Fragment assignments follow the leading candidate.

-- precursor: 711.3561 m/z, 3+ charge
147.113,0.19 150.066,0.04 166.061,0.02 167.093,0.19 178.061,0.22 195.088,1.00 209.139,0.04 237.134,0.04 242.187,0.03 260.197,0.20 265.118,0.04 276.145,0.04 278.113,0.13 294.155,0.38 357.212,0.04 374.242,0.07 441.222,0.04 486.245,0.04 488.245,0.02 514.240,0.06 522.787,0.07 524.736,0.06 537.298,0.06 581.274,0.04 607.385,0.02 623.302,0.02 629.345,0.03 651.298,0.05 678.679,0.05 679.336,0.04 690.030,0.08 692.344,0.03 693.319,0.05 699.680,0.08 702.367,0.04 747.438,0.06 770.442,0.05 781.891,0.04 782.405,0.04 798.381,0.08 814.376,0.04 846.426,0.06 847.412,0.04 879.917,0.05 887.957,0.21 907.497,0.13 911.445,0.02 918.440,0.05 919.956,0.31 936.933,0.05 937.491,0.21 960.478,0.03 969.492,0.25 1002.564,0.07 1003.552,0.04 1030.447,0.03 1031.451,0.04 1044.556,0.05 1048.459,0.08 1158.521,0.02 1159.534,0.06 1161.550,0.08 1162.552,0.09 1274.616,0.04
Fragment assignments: 147.113 y1+ +K | 260.197 y2+ +I | 374.242 y3+ +N | 537.298 y4+ +Y | 747.438 y6+ +PL | 1002.564 y9+ +PGT | 781.891 y13++ | 846.426 y14++ +E | 919.956 y15++ +F | 969.492 y16++ +V | 195.088 b2+ +GH | 294.155 b3+ +V | 441.222 b4+ +F | 693.319 b12++ | 798.381 b14++ +PL | 879.917 b15++ +Y | 936.933 b16++ +N | 242.187 y2-H2O+ | 357.212 y3-NH3+ | 887.957 y15-CH4SO++ | 911.445 y15-NH3++ | 937.491 y16-CH4SO++ | 960.478 y16-H2O++ | 276.145 b3-H2O+ | 167.093 a2+ | 209.139 int. HV-CO | 237.134 int. HV | 278.113 int. YN
Putative IDs:
  GHVFEEM[+15.9949]QRPGTPLYNIK (99%)
Formula: C95H146N26O28S
Precursor mass error: -2.6 ppm
Explained intensity: 67%
Measured neutral mass: 2131.046 Da
Order not fixed by the main ion series: G1-H2, E6-R9, P10-T12, P13-L14

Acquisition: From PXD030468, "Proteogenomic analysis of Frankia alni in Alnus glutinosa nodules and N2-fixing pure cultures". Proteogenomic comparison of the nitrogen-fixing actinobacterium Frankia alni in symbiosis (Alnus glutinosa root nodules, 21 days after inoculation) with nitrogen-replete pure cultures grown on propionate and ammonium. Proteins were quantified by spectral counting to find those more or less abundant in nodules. Recorded for this sample: organism: Frankia alni; strain: ACN14a. Protein cleavage by trypsin. Instrument for these spectra: Q Exactive HF.